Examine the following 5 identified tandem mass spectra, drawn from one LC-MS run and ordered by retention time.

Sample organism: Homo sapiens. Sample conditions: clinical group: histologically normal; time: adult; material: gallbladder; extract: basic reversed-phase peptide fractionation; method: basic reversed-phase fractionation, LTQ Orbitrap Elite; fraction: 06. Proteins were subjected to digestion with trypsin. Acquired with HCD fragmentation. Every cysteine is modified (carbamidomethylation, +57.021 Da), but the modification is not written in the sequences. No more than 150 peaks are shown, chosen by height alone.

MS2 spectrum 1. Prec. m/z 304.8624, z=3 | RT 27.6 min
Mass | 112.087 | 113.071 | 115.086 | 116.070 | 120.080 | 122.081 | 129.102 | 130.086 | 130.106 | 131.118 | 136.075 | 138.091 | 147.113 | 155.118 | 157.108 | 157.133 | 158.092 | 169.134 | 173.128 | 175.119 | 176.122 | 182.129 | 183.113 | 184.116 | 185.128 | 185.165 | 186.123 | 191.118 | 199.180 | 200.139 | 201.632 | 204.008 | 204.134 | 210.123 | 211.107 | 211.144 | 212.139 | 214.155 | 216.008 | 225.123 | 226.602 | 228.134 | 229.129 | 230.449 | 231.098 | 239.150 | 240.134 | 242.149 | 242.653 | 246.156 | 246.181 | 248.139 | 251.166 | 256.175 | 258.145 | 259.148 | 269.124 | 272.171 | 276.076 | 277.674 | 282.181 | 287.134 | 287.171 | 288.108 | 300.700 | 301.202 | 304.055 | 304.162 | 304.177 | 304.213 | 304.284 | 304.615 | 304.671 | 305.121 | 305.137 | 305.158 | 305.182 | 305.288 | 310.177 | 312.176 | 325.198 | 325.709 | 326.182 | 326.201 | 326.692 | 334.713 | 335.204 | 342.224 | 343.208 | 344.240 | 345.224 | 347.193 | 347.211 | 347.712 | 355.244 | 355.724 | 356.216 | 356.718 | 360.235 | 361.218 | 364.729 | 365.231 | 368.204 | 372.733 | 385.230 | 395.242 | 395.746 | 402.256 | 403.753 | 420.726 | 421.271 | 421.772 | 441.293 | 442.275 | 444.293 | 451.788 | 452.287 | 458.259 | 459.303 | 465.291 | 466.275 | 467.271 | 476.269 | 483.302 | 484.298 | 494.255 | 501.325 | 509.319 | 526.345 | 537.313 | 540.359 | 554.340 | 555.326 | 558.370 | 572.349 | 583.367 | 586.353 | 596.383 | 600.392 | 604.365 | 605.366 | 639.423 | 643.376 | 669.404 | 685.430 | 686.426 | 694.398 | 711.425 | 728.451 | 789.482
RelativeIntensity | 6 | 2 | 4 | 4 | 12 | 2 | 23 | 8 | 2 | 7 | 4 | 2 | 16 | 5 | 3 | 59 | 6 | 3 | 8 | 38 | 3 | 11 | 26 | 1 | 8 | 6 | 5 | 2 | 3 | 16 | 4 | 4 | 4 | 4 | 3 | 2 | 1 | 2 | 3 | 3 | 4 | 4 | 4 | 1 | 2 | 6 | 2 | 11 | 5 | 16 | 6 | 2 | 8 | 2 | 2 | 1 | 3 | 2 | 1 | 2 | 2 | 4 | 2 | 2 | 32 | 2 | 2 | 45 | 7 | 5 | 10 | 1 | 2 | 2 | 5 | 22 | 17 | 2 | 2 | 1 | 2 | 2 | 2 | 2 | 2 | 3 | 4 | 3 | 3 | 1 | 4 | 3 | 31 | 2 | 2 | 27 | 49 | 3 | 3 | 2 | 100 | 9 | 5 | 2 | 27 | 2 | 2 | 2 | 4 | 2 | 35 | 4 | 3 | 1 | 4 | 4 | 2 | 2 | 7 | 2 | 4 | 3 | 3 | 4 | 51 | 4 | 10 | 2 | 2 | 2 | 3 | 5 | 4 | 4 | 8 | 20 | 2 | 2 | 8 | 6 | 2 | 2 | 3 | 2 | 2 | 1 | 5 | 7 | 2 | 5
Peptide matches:
* ALQVVRAR	secure
Modifications: none
Theoretical neutral mass: 911.5665 Da
Intensity explained: 50%
Residues the ladder does not order: none
What each peak is: 364.729 y6²⁺, 157.133 a2, 484.298 y4-NH3, 356.216 y6-NH3²⁺, 175.119 y1, 421.271 y7²⁺, 300.700 y5²⁺, 385.230 y3-NH3, 583.367 y5-NH3, 200.139 int(QV-CO), 246.156 y2, 242.149 int(LQ), 501.325 y4, 365.231 y6²⁺ M+1, 251.166 y4²⁺, 600.392 y5, 185.128 b2, 711.425 y6-NH3, 112.087 immonium R-NH3, 158.092 y1-NH3, 228.134 int(QV), 229.129 y2-NH3, 201.632 y3²⁺, 421.772 y7²⁺ M+1, 483.302 int(QVVR), 356.718 y6-NH3²⁺ M+1, 176.122 y1 M+1, 157.108 y1-H2O, 402.256 y3, 361.218 b7-NH3²⁺, 301.202 y5²⁺ M+1, 728.451 y6, 214.155 int(LQ-CO), 256.175 int(VR), 355.244 int(VVR)

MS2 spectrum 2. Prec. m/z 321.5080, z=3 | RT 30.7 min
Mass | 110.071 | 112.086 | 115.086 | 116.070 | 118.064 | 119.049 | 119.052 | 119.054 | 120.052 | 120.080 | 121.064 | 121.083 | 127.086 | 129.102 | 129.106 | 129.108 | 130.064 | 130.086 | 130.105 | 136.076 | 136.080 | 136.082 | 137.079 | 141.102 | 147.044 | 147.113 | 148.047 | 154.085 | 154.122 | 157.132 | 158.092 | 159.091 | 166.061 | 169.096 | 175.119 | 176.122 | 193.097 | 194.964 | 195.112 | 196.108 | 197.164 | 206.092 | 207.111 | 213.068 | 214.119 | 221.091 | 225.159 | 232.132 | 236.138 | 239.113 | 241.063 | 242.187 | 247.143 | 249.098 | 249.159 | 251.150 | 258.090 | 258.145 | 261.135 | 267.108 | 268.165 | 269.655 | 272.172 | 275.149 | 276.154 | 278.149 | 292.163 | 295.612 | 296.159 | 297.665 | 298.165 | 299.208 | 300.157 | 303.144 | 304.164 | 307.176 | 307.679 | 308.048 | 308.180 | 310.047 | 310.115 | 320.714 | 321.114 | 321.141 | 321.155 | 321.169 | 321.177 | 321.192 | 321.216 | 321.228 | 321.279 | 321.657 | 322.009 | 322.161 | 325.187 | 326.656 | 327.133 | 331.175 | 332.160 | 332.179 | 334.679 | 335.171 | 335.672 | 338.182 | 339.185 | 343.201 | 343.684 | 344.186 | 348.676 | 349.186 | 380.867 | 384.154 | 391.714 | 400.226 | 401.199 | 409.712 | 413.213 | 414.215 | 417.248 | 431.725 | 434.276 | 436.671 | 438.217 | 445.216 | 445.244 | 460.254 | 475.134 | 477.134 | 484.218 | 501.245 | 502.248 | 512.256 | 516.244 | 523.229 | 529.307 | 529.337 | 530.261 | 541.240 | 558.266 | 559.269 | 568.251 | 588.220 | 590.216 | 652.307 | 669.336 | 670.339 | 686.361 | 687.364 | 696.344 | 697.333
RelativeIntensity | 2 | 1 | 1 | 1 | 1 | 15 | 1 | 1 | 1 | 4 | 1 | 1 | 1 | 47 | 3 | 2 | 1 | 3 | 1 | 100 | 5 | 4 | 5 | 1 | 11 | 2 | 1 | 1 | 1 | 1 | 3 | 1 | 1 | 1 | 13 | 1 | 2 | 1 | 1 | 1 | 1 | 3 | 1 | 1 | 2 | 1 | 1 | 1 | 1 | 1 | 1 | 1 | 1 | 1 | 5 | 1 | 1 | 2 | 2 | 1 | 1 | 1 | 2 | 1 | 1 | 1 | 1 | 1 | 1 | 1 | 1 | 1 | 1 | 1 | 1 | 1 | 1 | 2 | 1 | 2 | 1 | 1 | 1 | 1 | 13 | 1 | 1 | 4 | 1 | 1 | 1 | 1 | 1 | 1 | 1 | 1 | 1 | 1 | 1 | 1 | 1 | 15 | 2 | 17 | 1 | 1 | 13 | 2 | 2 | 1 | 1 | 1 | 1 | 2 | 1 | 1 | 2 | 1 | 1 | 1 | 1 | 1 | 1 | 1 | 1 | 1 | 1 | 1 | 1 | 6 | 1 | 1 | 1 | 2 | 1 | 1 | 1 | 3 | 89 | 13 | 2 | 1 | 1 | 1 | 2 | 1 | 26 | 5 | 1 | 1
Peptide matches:
* YIKGYYR	secure
Modifications: none
Theoretical neutral mass: 961.5022 Da
Intensity explained: 62%
Residues the ladder does not order: none
What each peak is: 136.076 immonium Y, 558.266 y4, 686.361 y5, 338.182 y2, 335.171 y5-NH3²⁺, 175.119 y1, 343.684 y5²⁺, 559.269 y4 M+1, 501.245 y3, 249.159 a2, 687.364 y5 M+1, 137.079 immonium Y M+1, 158.092 y1-NH3, 541.240 y4-NH3, 669.336 y5-NH3, 193.097 int(GY-CO), 335.672 y5-NH3²⁺ M+1, 400.226 y6²⁺, 344.186 y5²⁺ M+1, 242.187 int(IK), 339.185 y2 M+1, 484.218 y3-NH3, 112.086 immonium R-NH3, 384.154 int(GYY), 221.091 int(GY), 445.244 b4-NH3, 299.208 int(IKG), 349.186 int(KGY), 327.133 int(YY), 670.339 y5-NH3 M+1, 391.714 y6-NH3²⁺, 502.248 y3 M+1, 304.164 b5-H2O²⁺, 176.122 y1 M+1

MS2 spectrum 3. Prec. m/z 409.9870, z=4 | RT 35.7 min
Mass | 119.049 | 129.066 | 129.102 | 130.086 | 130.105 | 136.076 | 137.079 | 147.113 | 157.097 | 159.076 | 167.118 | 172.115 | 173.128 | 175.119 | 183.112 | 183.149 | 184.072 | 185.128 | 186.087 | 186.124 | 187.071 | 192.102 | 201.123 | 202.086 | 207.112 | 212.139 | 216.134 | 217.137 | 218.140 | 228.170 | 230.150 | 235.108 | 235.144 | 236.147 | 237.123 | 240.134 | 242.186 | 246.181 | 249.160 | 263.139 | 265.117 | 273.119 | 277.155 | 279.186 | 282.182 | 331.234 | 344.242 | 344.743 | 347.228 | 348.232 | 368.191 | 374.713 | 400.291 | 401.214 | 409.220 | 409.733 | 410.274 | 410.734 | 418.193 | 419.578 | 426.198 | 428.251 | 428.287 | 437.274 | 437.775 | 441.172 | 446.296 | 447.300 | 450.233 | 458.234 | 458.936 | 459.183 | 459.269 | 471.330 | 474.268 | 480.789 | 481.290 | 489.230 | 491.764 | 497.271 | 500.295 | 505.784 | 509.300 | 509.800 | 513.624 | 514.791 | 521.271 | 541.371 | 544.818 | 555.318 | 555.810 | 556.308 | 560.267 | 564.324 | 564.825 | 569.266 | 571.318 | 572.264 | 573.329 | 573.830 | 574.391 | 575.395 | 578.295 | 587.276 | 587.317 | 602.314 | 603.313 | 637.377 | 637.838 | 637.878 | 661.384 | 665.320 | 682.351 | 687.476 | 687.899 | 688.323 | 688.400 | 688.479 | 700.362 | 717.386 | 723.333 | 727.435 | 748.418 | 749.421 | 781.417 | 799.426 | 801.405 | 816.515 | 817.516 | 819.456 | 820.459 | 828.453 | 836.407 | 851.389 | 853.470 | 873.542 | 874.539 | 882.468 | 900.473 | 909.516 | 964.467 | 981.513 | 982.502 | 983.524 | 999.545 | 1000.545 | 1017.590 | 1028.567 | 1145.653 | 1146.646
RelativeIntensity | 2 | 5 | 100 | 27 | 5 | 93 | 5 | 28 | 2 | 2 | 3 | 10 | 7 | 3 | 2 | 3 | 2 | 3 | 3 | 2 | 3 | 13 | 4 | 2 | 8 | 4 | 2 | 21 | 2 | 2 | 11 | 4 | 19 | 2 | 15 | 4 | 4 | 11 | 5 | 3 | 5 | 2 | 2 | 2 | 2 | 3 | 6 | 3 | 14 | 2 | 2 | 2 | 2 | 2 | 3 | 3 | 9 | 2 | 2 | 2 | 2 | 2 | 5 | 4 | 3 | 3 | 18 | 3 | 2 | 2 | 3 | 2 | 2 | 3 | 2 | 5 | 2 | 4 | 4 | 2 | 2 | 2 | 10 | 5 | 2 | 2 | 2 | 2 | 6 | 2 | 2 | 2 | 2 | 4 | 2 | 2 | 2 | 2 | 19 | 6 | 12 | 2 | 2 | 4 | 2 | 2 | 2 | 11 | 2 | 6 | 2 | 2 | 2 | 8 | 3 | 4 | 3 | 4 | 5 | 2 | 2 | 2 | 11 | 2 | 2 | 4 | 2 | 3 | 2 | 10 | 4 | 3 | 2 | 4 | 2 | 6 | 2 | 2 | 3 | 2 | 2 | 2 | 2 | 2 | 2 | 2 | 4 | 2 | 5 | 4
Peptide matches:
* VYTKGAGSGELKVTVK	secure
Modifications: none
Theoretical neutral mass: 1635.9196 Da
Intensity explained: 68%
Residues the ladder does not order: V1-Y2
What each peak is: 129.102 y1-H2O, 136.076 immonium Y, 147.113 y1, 130.086 y1-NH3, 235.144 a2, 573.329 y12²⁺, 446.296 y4, 237.123 int(YT-CO), 347.228 y3, 574.391 y5, 230.150 int(TK), 246.181 y2, 637.377 y13²⁺, 509.300 y10²⁺, 687.476 y6, 173.128 int(VT-CO), 637.878 y13²⁺ M+1, 873.542 y8, 544.818 y11²⁺, 573.830 y12²⁺ M+1, 344.242 y6²⁺, 137.079 immonium Y M+1, 428.287 y4-H2O, 509.800 y10²⁺ M+1, 130.105 y1-H2O M+1, 1145.653 y12, 265.117 int(YT), 480.789 y9²⁺, 129.066 int(GA), 437.274 y8²⁺, 1146.646 y12 M+1, 212.139 int(TK-H2O), 201.123 int(VT), 242.186 int(LK), 1017.590 y10, 564.324 y12-H2O²⁺, 816.515 y7, 458.936 y14³⁺, 437.775 y8²⁺ M+1, 187.071 int(GE), 263.139 b2, 447.300 y4 M+1, 688.400 y14²⁺ M+1, 344.743 y6²⁺ M+1, 186.087 int(GAG), 687.899 y14²⁺, 273.119 int(GAGS), 236.147 a2 M+1, 183.112 int(VT-H2O), 459.269 y14³⁺ M+1, 575.395 y5 M+1, 186.124 int(KG), 159.076 int(GE-CO), 348.232 y3 M+1, 228.170 y2-H2O, 500.295 y10-H2O²⁺, 481.290 y9²⁺ M+1, 450.233 int(YTKG), 587.317 b12-H2O²⁺, 564.825 y12-H2O²⁺ M+1, 279.186 y5-NH3²⁺, 428.251 int(GELK), 817.516 y7 M+1, 474.268 b4-H2O, 874.539 y8 M+1

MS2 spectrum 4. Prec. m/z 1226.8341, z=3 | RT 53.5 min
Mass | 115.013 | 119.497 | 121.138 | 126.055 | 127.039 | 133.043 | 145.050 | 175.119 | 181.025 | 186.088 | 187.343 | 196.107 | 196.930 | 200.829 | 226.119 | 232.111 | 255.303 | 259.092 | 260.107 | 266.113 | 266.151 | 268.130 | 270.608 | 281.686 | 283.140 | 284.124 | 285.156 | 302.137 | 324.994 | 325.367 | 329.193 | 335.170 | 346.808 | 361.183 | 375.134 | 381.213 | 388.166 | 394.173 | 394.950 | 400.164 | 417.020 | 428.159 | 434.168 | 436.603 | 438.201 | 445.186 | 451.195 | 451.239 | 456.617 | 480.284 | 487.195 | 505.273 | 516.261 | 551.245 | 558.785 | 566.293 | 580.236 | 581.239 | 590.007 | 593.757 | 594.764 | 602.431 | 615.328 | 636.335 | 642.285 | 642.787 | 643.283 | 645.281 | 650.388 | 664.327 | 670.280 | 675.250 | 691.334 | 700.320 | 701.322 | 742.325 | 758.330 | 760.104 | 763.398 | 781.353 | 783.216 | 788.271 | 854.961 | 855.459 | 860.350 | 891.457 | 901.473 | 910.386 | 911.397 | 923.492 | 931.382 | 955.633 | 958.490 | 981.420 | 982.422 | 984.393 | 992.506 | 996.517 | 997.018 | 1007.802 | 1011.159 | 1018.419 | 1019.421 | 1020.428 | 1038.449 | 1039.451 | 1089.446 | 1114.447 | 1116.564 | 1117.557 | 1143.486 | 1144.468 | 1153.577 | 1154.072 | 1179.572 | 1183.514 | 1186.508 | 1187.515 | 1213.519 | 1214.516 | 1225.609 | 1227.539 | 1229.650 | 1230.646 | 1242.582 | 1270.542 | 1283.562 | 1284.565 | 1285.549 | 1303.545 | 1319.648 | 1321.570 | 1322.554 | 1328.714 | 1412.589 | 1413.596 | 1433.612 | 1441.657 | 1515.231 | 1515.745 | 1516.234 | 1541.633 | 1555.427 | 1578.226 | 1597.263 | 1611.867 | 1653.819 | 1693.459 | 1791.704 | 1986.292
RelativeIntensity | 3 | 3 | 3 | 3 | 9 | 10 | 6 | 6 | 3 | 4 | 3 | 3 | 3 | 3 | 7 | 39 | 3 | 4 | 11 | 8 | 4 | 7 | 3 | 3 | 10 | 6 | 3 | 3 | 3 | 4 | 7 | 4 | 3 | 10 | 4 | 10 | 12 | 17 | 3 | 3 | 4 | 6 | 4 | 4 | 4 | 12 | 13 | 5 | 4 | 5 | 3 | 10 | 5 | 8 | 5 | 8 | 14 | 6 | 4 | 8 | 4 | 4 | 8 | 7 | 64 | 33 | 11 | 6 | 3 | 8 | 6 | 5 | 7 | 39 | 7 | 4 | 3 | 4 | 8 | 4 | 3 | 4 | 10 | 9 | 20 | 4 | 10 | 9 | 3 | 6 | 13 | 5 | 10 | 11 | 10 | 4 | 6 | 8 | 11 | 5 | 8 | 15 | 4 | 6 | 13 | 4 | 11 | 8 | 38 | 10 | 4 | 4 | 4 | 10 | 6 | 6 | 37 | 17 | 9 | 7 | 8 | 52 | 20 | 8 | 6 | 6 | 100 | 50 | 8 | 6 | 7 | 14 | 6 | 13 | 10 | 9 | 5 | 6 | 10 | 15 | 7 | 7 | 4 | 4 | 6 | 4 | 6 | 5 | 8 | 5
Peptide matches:
* CVQGVCLCHVGYGGEDCGQEEPPASACPGGCGPR at M+1	probable
Modifications: only the fixed ones
Theoretical neutral mass: 3676.4680 Da
Intensity explained: 44%
Residues the ladder does not order: C1-V2, V5-H9, G13-D16, C17-Q19, G29-C31, G32-P33
What each peak is: 1283.562 y13, 642.285 y13²⁺, 1284.565 y13 M+1, 232.111 a2, 700.320 y7, 1186.508 y12, 642.787 y13²⁺ M+1, 860.350 y8, 1187.515 y12 M+1, 1018.419 y10, 931.382 y9, 445.186 b4, 388.166 b3, 260.107 b2, 643.283 y13²⁺ M+2, 1089.446 y11, 1412.589 y14, 133.043 a1, 1213.519 b10, 1413.596 y14 M+1, 593.757 y12²⁺, 1114.447 b9, 1791.704 b16, 701.322 y7 M+1, 329.193 y3, 1541.633 y15, 1214.516 b10 M+1, 175.119 y1, 1270.542 b11, 428.159 b4-NH3, 1433.612 b12, 266.151 int(PPA), 1019.421 y10 M+1, 186.088 int(QG), 259.092 int(EE), 285.156 int(VQG), 487.195 int(PASAC), 302.137 y6²⁺

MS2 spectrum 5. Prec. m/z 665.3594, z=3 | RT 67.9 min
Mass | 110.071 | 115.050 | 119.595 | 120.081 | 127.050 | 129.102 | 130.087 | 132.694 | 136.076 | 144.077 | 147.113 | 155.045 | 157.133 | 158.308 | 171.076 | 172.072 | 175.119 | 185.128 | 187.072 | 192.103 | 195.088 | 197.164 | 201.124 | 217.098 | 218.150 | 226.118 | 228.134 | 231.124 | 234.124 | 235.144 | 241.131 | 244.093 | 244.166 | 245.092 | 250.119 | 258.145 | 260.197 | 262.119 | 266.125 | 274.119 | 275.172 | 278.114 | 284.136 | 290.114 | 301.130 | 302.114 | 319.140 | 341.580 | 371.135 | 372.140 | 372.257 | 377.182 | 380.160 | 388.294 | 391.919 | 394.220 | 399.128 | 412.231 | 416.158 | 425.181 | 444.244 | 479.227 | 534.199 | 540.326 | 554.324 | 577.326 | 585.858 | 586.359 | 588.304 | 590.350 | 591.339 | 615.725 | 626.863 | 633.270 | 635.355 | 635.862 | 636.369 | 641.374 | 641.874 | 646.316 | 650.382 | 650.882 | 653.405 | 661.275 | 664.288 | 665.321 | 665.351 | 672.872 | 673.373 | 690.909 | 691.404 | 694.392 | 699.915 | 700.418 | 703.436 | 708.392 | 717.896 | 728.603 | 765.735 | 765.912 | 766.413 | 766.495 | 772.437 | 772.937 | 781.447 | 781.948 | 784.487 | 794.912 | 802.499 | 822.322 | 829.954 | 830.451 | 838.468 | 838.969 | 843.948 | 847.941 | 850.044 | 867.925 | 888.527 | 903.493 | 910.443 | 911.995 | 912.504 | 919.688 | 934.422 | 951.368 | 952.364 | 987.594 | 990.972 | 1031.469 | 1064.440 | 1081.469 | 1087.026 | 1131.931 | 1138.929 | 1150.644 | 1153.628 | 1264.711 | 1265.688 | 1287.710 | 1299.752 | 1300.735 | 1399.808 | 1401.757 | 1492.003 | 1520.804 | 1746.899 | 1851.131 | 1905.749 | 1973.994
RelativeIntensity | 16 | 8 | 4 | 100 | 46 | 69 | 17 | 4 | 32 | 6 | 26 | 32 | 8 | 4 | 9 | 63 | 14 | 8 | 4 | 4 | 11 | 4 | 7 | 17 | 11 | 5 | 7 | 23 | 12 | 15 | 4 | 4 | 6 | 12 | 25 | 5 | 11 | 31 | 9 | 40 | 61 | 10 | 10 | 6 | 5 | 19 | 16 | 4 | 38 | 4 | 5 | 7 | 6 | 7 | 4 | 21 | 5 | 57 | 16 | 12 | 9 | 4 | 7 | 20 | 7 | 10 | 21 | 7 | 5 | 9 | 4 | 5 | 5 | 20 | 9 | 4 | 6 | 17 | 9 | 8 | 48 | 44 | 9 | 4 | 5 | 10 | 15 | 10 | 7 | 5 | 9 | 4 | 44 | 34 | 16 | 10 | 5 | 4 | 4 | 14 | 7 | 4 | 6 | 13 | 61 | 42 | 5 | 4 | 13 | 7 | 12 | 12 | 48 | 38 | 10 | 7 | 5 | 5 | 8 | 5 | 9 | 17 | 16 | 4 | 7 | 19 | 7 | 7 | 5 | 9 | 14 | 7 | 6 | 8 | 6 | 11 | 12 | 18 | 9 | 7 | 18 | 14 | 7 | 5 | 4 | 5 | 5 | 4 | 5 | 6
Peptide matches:
* GNFNYVEFTRILKHGAK	secure
Modifications: none
Theoretical neutral mass: 1993.0534 Da
Intensity explained: 59%
Residues the ladder does not order: G1-N2, F8-R10
What each peak is: 120.081 immonium F, 129.102 y1-H2O, 172.072 b2, 781.447 y13²⁺, 275.172 y3, 412.231 y4, 838.468 y14²⁺, 650.382 y11²⁺, 650.882 y11²⁺ M+1, 699.915 y12²⁺, 781.948 y13²⁺ M+1, 838.969 y14²⁺ M+1, 700.418 y12²⁺ M+1, 155.045 b2-NH3, 136.076 immonium Y, 262.119 int(NF), 147.113 y1, 250.119 int(NY-CO), 585.858 y10²⁺, 394.220 y4-H2O, 540.326 y5, 302.114 b3-NH3, 1299.752 y11, 641.374 y11-H2O²⁺, 130.087 y1-NH3, 911.995 y15²⁺, 319.140 b3, 912.504 y15²⁺ M+1, 110.071 immonium H, 416.158 b4-NH3, 772.937 y13-NH3²⁺, 234.124 int(NF-CO), 830.451 y14-NH3²⁺ M+1, 829.954 y14-NH3²⁺, 425.181 int(FNY), 218.150 y2, 195.088 int(HG), 278.114 int(NY), 691.404 y12-NH3²⁺, 266.125 int(HGA), 641.874 y11-H2O²⁺ M+1, 653.405 y6, 201.124 y2-NH3, 586.359 y10²⁺ M+1, 377.182 int(NYV), 144.077 a2, 772.437 y13-H2O²⁺, 903.493 y15-NH3²⁺, 301.130 b3-H2O, 258.145 y3-NH3, 690.909 y12-H2O²⁺, 766.495 y7